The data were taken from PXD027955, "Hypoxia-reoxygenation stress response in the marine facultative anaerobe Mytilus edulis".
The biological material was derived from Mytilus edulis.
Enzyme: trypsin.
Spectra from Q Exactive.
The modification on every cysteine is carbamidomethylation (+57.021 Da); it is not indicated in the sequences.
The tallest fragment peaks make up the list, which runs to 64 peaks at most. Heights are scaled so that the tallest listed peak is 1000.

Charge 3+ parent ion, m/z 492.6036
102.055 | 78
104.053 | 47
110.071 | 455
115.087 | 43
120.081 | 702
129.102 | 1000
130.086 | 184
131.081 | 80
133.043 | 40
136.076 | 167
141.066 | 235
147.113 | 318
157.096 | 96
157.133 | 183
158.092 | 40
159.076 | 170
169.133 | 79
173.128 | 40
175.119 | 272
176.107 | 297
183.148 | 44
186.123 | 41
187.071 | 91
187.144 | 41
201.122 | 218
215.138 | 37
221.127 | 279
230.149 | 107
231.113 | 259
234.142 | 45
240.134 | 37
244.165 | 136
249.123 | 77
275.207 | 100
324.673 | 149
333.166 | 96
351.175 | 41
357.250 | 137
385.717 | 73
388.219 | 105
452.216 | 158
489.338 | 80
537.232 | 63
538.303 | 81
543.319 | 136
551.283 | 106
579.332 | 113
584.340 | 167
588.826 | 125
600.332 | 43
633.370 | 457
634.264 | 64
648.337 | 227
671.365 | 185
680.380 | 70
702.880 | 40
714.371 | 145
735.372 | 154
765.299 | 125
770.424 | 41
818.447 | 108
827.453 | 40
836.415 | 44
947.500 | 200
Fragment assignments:
102.055 → E immonium
129.102 → y1-H2O+
130.086 → y1-NH3+
147.113 → y1+
159.076 → a2+
187.071 → b2+
275.207 → y2+
489.338 → y4+
538.303 → y9++
588.826 → y10++
702.880 → y12++
947.500 → y8+
Interpretation: ADITKEEAETLKK
Est. probability: 0.99
Mods: none | Calculated monoisotopic mass: 1474.7879 Da | Precursor mass error: +0.7 ppm | Explained intensity: 26% | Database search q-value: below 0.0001